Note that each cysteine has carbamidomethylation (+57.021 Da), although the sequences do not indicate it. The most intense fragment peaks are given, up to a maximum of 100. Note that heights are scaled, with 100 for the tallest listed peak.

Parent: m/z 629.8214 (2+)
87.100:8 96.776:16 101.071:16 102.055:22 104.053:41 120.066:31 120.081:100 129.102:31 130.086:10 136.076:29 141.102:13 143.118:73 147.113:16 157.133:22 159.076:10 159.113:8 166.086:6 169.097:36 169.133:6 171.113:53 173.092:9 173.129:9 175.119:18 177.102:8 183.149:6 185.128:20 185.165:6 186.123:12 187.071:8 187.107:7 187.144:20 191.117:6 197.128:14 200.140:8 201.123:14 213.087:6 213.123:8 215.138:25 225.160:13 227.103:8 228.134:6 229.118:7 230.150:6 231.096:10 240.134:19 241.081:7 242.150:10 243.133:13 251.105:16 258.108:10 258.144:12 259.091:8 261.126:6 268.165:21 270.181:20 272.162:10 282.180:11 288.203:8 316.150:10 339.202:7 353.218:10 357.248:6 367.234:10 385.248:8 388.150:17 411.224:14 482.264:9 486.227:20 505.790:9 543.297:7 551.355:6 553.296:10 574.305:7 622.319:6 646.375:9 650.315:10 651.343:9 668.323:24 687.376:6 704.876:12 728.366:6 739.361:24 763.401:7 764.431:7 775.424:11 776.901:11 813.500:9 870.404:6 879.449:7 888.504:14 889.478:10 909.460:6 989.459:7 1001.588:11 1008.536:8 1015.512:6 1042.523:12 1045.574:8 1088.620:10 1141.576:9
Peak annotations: y1 at 120.066, y2 at 251.105, y10 at 989.459, b2 at 171.113, b3 at 270.181, b4 at 367.234, b6 at 551.355, b11 at 1008.536, y1-H2O at 102.055, a2 at 143.118, int. AAD at 258.108, int. VPA at 268.165, int. PAI at 282.180, int. PAIE at 411.224, int. PAIEA at 482.264, int. PAIEAA at 553.296, M immonium at 104.053
Shortlist: {"GLVPAIEAADAMT": "99%"}
Monoisotopic mass: 1257.6275 Da
Precursor error: +0.6 ppm
Explained intensity: 26%
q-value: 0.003
Specificity: one end was not made by the enzyme
Residues whose order the peaks leave open: G1-L2, A5-I6, E7-A11

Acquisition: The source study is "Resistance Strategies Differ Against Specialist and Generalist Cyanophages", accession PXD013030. Conditions of this sample: organism: Synechococcus; treatment: cyanophage infection. The peptides come from proteins digested with trypsin. For these measurements the instrument was Q Exactive and fragmentation was done by HCD.